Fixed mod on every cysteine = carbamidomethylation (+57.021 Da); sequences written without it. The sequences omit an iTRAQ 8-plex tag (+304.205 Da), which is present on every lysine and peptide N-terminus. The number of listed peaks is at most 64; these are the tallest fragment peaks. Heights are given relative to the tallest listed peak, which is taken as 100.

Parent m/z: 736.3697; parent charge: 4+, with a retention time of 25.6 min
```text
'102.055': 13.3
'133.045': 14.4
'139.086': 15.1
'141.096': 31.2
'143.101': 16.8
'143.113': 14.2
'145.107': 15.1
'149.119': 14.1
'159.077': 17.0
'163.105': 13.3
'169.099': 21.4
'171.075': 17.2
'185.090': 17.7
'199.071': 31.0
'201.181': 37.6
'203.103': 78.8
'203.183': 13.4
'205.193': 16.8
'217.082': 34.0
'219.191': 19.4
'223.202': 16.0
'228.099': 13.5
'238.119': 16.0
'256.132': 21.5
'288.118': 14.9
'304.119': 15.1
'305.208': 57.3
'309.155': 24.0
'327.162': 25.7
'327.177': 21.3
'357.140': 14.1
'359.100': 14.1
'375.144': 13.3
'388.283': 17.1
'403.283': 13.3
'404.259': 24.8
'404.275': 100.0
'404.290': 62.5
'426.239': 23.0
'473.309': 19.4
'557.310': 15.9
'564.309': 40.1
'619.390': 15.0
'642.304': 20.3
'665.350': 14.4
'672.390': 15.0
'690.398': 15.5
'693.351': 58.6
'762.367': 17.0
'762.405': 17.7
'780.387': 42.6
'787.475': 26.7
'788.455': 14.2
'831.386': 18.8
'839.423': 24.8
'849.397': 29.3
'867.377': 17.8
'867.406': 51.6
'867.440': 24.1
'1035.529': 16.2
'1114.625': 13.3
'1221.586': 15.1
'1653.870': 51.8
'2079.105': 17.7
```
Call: VCESSPAGEKPASAVTDASASESP
Certainty: high, 90%
Mods: only the fixed ones
Elemental formula: C108[13C]14H200N32[15N]2O47S
Theoretical neutral mass: 2941.4436 Da
Precursor mass error: +2.1 ppm
Backbone bonds with an ion: 10 of 23
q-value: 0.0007
Source protein: PDZ GRASP-type domain-containing protein (GORASP2, A0ABI7YVC2)
Taxon: Felis catus
Stretches of unproven order: P6-A7, G8-E9, P11-V15, T16-E22, S23-P24
Interpreted peaks: 203.103 -> y2 +SP | 404.275 -> b1 +V | 564.309 -> b2 +C | 693.351 -> b3 +E | 780.387 -> b4 +S | 867.406 -> b5 +S | 1035.529 -> b7 +PA | 1221.586 -> b9 +GE | 1653.870 -> b10 +K | 2079.105 -> b15 | 185.090 -> y2-H2O | 762.367 -> b4-H2O | 849.397 -> b5-H2O | 867.440 -> b11-NH3++ | 665.350 -> a3 | 839.423 -> a5 | 288.118 -> TDA internal | 102.055 -> immonium E

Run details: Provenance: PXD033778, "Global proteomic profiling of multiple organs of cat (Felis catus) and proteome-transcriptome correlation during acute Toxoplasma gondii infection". Sample organism: Felis catus. Enzyme: trypsin. MS/MS acquired on TripleTOF 5600.